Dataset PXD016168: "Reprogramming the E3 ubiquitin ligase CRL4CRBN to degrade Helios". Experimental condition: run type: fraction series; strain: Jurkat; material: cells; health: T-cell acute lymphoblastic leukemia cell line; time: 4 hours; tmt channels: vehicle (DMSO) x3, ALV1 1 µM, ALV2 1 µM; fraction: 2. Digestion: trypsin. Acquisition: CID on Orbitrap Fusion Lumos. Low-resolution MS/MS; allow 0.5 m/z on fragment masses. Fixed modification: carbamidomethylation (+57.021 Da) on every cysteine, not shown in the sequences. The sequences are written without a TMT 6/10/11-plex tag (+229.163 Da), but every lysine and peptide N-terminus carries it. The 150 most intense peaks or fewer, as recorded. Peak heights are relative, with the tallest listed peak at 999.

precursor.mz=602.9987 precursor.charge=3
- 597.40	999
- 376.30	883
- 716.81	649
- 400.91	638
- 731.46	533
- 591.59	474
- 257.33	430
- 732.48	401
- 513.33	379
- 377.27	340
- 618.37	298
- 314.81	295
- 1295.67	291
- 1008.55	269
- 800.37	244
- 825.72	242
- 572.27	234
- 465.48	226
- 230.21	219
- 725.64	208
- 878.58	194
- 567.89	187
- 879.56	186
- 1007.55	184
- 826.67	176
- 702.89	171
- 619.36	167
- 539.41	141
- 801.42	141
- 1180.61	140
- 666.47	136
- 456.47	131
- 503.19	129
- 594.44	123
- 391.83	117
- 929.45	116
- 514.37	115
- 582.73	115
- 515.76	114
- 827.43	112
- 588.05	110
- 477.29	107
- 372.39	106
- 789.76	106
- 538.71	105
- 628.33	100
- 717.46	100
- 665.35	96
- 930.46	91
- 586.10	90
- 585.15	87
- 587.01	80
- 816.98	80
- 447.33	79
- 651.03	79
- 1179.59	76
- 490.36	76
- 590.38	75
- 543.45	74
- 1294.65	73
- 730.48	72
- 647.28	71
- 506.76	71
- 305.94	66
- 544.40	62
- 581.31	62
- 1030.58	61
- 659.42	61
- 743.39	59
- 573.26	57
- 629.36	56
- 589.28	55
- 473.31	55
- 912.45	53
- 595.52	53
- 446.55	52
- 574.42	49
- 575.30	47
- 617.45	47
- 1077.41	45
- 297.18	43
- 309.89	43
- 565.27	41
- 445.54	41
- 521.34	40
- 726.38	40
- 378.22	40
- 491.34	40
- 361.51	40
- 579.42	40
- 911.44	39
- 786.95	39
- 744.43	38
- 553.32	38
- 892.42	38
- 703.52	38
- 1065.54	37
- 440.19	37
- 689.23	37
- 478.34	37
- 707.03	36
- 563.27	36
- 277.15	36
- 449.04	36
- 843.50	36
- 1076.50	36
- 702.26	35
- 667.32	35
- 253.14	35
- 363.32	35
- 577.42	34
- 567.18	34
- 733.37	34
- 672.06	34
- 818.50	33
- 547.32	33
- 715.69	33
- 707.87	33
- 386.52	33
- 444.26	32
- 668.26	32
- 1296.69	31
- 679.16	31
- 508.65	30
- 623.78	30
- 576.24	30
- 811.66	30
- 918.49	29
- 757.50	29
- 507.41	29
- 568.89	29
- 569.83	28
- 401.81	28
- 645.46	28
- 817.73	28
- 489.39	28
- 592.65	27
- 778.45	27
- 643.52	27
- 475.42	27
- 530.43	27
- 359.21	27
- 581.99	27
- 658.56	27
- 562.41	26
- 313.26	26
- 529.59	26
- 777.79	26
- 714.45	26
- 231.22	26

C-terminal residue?
Lysine, symbol K.

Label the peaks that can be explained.
257.33  y2++
314.81  y3++
372.39  y4++
376.30  y1
400.91  y5++
465.48  y6++
490.36  b2
513.33  y2
514.37  y2 iso1
538.71  y7++
618.37  b3
628.33  y3
714.45  b4-NH3
716.81  b10++
731.46  b4
743.39  y4
800.37  y5
801.42  y5 iso1
878.58  b5
929.45  y6
1007.55  b6
1076.50  y7
1179.59  b8
1294.65  b9

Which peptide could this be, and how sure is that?
FLQLFEGDDHK
Estimated confidence: very high

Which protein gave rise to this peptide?
Adenylosuccinate lyase (ADSL, P30566), residues 208 to 218.

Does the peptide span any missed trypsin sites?
No.

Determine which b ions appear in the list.
b2, b3, b4, b5, b6, b8, b9 and b10.

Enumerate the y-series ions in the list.
y1, y2, y3, y4, y5, y6 and y7.